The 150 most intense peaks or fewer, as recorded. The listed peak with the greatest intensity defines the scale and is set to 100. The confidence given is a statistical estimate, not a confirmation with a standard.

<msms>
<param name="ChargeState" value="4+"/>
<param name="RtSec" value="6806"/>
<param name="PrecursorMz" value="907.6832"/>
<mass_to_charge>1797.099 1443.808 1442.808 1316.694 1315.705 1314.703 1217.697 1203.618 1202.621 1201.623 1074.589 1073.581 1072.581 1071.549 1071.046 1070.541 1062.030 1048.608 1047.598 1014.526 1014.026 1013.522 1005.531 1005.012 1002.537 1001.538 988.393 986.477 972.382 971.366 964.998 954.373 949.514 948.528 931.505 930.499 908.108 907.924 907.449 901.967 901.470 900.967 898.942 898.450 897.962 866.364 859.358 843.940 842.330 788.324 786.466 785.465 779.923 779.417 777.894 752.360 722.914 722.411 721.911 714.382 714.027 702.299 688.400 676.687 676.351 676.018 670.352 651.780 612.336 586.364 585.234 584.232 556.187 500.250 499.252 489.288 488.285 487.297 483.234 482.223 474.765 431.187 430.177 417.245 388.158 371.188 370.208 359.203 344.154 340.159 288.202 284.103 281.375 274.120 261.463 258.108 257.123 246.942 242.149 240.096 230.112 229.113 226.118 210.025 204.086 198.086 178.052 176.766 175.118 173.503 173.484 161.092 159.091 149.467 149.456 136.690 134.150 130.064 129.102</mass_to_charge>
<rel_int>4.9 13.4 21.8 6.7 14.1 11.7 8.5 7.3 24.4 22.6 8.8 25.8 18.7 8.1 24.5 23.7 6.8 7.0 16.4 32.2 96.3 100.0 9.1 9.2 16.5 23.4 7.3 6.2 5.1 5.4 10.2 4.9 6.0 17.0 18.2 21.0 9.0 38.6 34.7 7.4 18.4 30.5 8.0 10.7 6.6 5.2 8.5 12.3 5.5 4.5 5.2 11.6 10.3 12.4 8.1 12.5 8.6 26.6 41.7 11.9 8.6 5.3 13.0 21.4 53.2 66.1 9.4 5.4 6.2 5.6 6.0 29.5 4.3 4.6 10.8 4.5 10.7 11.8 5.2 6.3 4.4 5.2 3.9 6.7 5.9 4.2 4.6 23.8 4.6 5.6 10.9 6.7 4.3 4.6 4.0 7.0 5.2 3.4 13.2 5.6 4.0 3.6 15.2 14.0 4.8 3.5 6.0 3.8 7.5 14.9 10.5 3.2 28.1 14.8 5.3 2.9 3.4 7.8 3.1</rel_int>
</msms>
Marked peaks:
m/z 175.118: y1
m/z 359.203: y3
m/z 487.297: y4
m/z 586.364: y5
m/z 785.465: y7
m/z 948.528: y8
m/z 474.765: y8^2
m/z 1047.598: y9
m/z 1217.697: y11
m/z 1442.808: y13
m/z 721.911: y13^2
m/z 779.417: y14^2
m/z 843.940: y15^2
m/z 900.967: y16^2
m/z 964.998: y17^2
m/z 1013.522: y18^2
m/z 676.018: y18^3
m/z 1070.541: y19^2
m/z 714.027: y19^3
m/z 344.154: b3
m/z 431.187: b4
m/z 788.324: b7
m/z 859.358: b8
m/z 988.393: b9
m/z 930.499: y8-18
m/z 1005.012: y18-17^2
m/z 1062.030: y19-17^2
m/z 198.086: b2-18
m/z 842.330: b8-17
m/z 971.366: b9-17
m/z 226.118: int. PQ
m/z 230.112: int. TQ
m/z 274.120: int. SW
m/z 340.159: int. NPQ
m/z 388.158: int. NSW
m/z 584.232: int. PQNED
m/z 159.091: Imm-W
m/z 585.234: int. PQNED iso1
m/z 676.351: y18^3 iso1
m/z 676.687: y18^3 iso2
m/z 722.411: y13^2 iso1
m/z 722.914: y13^2 iso2
m/z 779.923: y14^2 iso1
m/z 786.466: y7 iso1
m/z 901.470: y16^2 iso1
m/z 901.967: y16^2 iso2
m/z 931.505: y8-18 iso1
m/z 1014.026: y18^2 iso1
m/z 1014.526: y18^2 iso2
m/z 1048.608: y9 iso1
m/z 1071.046: y19^2 iso1
m/z 1071.549: y19^2 iso2
m/z 1443.808: y13 iso1
Proposed peptide: NTQSENNAELNSWNPQNEDPQGIVYAQVKPSR
Assignment confidence: 0.99
PTMs: none
Molecular formula: C153H235N47O56
Theoretical neutral mass: 3626.6986 Da
Error: +1.4 ppm
Bond coverage: 20 of 31
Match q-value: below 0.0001
From protein: Leukocyte immunoglobulin-like receptor subfamily B member 4A (Lilrb4a, Q64281)
Protein positions: 276-307
Organism: Mus musculus
Neutral mass: 3626.704 Da
Residues the ladder does not order: N1-Q3, E5-N7, L10-W13, P20-Q21, G22-I23, A26-Q27, P30-S31

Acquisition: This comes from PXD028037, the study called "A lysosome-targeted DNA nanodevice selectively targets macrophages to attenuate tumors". Organism of origin: Mus musculus. enzyme=trypsin. MS2 spectra: HCD, acquired on Orbitrap Fusion Lumos.